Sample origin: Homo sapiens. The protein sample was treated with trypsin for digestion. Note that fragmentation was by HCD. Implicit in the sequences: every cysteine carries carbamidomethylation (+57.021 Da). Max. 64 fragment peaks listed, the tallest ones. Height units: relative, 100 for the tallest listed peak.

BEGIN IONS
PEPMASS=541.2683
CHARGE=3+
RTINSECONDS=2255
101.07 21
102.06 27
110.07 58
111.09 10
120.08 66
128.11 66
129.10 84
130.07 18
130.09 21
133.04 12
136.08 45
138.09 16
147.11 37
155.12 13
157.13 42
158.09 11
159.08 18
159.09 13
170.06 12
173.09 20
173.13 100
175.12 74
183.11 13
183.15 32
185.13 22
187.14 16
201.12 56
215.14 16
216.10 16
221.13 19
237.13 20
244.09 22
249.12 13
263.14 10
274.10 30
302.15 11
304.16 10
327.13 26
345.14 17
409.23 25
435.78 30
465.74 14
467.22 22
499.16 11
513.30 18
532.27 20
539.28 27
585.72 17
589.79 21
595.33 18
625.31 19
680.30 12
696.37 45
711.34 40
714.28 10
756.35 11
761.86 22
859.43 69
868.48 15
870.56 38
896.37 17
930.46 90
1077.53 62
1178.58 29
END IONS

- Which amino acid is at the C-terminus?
  Arginine (R).

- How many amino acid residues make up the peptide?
  14 residues in total.

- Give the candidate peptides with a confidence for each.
  VTGDATFAYTKYER
Confidence: 99%

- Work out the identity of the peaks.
  immonium E (102.06); immonium F (120.08); immonium Y (136.08); y1-NH3 (158.09); internal TG (159.08); internal AT (173.09); a2 (173.13); y1 (175.12); b2-H2O (183.11); b2 (201.12); internal TF-CO (221.13); internal GDA (244.09); internal TF (249.12); internal TGD (274.10); y2 (304.16); internal TGDA (345.14); y7^2+ (465.74); y3 (467.22); y8^2+ (539.28); y9^2+ (589.79); y10^2+ (625.31); y5 (696.37); y12^2+ (711.34); y13^2+ (761.86); y6 (859.43); y7 (930.46); y8 (1077.53); y9 (1178.58)

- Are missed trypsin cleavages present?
  Total missed: 1 (after K11).

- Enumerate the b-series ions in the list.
  b2.